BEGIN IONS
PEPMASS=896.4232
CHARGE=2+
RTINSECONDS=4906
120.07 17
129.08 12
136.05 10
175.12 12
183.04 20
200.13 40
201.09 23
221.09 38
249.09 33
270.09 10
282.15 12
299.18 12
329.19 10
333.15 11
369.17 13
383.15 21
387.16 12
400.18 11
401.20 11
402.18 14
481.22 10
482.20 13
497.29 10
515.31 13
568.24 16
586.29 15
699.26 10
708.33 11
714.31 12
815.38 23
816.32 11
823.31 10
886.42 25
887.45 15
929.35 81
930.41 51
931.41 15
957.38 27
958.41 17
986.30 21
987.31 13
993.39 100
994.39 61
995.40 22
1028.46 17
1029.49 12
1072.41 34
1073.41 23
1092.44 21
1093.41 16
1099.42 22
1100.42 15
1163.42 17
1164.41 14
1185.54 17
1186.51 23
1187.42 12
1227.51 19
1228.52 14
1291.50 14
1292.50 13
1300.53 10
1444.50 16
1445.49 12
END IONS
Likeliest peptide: TFVEESIYDEFVE[+57.0215]K
Conf.: 0.35
Interpreted peaks: imm. F 120.07, y1-H2O 129.08, imm. Y 136.05, a2 221.09, b2 249.09, y2 333.15, y5 708.33, y6 823.31, y7 986.30, y7 iso1 987.31, y8 1099.42, y8 iso1 1100.42, y9 1186.51, y9 iso1 1187.42, y11 1444.50, y11 iso1 1445.49

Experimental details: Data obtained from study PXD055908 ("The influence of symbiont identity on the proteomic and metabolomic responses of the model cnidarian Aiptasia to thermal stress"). The sample analysed here came from Exaiptasia diaphana. Experimental condition: material: host tissue fraction (symbionts removed). Proteolysis: trypsin. How were the spectra acquired? On Orbitrap Fusion Lumos, using HCD. Expect fragment mass errors of up to 0.5 m/z.